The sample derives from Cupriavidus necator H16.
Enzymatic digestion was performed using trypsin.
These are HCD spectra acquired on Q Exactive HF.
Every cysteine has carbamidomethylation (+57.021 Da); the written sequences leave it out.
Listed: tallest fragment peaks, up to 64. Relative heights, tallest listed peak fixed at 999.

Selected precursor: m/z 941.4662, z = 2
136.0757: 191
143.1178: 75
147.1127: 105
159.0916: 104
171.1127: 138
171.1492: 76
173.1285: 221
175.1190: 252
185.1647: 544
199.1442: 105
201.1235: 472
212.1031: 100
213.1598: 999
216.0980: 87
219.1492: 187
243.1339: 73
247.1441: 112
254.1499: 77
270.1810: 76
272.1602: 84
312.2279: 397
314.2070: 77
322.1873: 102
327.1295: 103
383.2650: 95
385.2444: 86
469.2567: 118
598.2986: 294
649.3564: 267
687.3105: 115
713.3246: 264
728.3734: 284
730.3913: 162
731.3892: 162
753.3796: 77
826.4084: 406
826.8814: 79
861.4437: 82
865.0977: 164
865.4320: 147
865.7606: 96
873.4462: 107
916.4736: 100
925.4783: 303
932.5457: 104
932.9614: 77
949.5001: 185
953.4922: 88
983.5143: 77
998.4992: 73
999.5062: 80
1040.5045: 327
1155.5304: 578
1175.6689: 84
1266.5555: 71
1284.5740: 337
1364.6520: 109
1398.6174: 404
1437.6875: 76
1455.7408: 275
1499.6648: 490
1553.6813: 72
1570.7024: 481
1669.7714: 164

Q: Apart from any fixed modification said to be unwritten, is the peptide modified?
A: Yes, record deamidation on N8.

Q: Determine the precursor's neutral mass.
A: First m/z − 1.00728, then × 2: 1880.918 Da.

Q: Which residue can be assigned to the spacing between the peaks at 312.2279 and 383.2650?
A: Measured gap 71.0371 versus residue mass 71.0371: a match to alanine (A).

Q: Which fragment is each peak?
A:
175.1190 → y1
322.1873 → y2
469.2567 → y3
598.2986 → y4
713.3246 → y5
826.4084 → y6
925.4783 → y7
1040.5045 → y8
1155.5304 → y9
1284.5740 → y10
1398.6174 → y11
1499.6648 → y12
1570.7024 → y13
1669.7714 → y14
213.1598 → b2
312.2279 → b3
383.2650 → b4
1266.5555 → y10-H2O
1553.6813 → y13-NH3
826.8814 → y14-NH3++
185.1647 → a2
143.1178 → int. VA-CO
171.1127 → int. VA
171.1492 → int. VV-CO
199.1442 → int. VV
216.0980 → int. TN
254.1499 → int. VAT-H2O
270.1810 → int. VVA
272.1602 → int. VAT

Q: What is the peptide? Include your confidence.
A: LVVATNEN[+0.9840]DVLDEFFR
Confidence in the match: 99%

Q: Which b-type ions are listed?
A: b2, b3 and b4.